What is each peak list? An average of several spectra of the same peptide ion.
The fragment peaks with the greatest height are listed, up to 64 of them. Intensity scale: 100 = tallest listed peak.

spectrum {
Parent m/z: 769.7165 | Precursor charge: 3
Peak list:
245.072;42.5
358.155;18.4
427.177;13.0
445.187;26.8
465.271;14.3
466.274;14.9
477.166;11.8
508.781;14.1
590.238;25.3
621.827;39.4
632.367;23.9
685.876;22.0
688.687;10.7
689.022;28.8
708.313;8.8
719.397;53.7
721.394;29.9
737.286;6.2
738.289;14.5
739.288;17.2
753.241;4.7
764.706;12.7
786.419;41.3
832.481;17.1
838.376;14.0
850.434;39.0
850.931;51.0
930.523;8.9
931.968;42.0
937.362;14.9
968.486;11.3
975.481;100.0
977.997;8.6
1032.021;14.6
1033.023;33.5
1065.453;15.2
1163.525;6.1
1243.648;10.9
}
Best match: DEISYEEAKPESPISLSSGLR (very strong, 99%)
Modified residues: none
Calculated mass: 2306.1278 Da
Intensity explained: 72%
Order not shown by the fragments: D1-E2, P10-E11, L16-R21
Annotation: 245.07 -> b2 | 358.16 -> b3 | 427.18 -> b4-H2O | 445.19 -> b4 | 465.27 -> y9^2+ | 508.78 -> y10^2+ | 590.24 -> b5-H2O | 621.83 -> y12^2+ | 632.37 -> y6 | 685.88 -> y13^2+ | 719.40 -> y7 | 721.39 -> y14^2+ | 737.29 -> b6 | 832.48 -> y8 | 838.38 -> b15^2+ | 850.43 -> y16^2+ | 850.93 -> y16^2+ M+1 | 931.97 -> y17^2+ | 937.36 -> b8 | 975.48 -> y18^2+ | 1032.02 -> y19^2+ | 1065.45 -> b9

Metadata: The sample was sourced from Zea mays. The experiment used CID for fragmentation.